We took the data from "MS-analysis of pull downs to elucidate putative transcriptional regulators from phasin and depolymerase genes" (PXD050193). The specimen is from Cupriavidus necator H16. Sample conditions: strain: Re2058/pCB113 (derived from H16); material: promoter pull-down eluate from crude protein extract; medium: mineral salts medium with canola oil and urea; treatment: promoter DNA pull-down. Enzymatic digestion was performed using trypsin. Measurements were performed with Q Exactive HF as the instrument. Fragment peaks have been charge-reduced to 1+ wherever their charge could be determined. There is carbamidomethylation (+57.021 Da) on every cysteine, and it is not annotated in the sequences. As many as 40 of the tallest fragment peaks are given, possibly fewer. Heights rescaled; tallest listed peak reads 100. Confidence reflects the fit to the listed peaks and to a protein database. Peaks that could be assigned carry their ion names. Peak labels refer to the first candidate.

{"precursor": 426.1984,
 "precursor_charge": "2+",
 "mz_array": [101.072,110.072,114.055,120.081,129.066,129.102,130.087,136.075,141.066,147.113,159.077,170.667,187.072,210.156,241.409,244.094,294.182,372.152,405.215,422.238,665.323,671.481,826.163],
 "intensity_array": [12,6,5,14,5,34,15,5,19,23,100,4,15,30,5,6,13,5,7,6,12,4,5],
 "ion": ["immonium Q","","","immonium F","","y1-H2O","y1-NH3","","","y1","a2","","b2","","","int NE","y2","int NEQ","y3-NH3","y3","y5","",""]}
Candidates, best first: {"DANEQFK": "95%"}
PTMs: none; Molecular formula: C36H54N10O14; Monoisotopic mass: 850.3821 Da; Mass error: +0.2 ppm; Matched intensity: 75%; Observed mass: 850.382 Da